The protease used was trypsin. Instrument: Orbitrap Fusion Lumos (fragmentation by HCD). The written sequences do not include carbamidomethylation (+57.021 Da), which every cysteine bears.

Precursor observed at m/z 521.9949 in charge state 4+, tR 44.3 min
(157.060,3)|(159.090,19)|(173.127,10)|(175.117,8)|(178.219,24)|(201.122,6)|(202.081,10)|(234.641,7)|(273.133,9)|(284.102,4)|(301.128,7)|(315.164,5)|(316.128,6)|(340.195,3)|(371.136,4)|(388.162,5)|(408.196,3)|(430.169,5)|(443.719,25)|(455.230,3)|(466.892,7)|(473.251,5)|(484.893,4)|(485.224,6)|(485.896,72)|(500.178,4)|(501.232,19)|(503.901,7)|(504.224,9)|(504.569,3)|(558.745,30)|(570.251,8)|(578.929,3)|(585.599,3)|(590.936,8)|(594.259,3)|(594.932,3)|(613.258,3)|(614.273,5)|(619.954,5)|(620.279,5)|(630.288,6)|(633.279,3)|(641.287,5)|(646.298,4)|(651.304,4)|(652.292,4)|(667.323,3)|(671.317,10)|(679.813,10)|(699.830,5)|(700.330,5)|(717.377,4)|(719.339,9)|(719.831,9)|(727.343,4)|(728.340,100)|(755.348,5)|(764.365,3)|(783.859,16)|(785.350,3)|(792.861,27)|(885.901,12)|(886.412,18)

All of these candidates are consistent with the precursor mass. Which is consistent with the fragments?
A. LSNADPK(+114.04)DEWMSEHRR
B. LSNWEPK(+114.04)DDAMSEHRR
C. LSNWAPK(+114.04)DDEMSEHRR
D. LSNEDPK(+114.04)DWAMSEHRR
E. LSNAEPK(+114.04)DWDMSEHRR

B, sequence LSNWEPK(+114.04)DDAMSEHRR. Matched fragment ions of the b and y series: 9 for A, 16 for B, 8 for C, 8 for D and 8 for E.

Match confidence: 99%
Fragment annotation:
ion	m/z
y11++	728.34
y11+++	485.90
y9++	558.75
y12++	792.86
y7++	443.72
y8++	501.23
immonium W	159.09
y12-H2O++	783.86
y13++	885.90
a2	173.13
y10++	679.81
int SN	202.08
y11-H2O++	719.34
int NW-CO	273.13
y11-NH3++	719.83
y1	175.12
int PK(+114.04)DD	570.25
y13+++	590.94
y3++	234.64
int NW	301.13
b2	201.12
int WE	316.13
b5	630.29
int PK(+114.04)DDA	641.29
b3	315.16
int SNW	388.16
int NWE	430.17
b6	727.34
y5-NH3	667.32
int PK(+114.04)	340.20
y6++	408.20
b5-NH3	613.26